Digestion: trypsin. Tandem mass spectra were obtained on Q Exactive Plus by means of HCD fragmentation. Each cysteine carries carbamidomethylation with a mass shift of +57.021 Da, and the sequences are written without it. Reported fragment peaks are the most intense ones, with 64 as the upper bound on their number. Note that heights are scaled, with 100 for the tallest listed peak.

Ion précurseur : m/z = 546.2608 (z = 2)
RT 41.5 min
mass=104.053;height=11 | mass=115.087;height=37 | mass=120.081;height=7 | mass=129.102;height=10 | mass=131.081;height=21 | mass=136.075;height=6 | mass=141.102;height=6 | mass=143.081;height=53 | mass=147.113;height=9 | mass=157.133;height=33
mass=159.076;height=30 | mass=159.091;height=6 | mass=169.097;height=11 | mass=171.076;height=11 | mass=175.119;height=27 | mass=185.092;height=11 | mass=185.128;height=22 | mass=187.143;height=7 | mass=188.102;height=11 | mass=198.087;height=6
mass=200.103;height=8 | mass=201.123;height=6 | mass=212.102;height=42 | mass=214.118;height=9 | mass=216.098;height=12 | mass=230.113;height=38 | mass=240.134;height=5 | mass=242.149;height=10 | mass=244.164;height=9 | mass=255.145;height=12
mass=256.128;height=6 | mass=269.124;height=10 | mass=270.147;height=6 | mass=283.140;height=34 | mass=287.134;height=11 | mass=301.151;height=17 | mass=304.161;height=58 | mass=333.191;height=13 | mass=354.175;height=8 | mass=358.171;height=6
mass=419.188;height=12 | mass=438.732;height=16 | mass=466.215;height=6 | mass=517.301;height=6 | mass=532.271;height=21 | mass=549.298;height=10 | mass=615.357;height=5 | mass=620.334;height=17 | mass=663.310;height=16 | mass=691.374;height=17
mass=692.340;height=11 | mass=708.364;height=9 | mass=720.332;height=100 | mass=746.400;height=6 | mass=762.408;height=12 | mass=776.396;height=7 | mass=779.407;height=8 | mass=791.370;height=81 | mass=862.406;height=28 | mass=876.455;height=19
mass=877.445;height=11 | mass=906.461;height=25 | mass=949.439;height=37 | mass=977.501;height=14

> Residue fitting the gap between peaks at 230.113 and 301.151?
With a residue mass of 71.037, alanine (A) matches the gap of 71.038.

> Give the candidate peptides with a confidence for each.
AASAAGMLDER (confident)

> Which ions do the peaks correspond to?
* 104.053 = imm M
* 115.087 = a2
* 131.081 = internal AS-CO
* 143.081 = b2
* 159.076 = internal AS
* 175.119 = y1
* 200.103 = internal AAG
* 212.102 = b3-H2O
* 230.113 = b3
* 283.140 = b4-H2O
* 287.134 = y2-NH3
* 301.151 = b4
* 304.161 = y2
* 354.175 = b5-H2O
* 419.188 = y3
* 466.215 = y9-H2O²⁺
* 532.271 = y4
* 663.310 = y5
* 720.332 = y6
* 791.370 = y7
* 862.406 = y8
* 949.439 = y9

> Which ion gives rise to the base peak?
The ion y6 accounts for m/z 720.332: the last 6 residues (GMLDER), charge 1+.

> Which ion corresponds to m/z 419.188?
m/z 419.188, ion y3, the last 3 residues (DER), charge 1+.

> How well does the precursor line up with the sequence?
With a calculated m/z of 546.2611, the error comes to -0.6 ppm.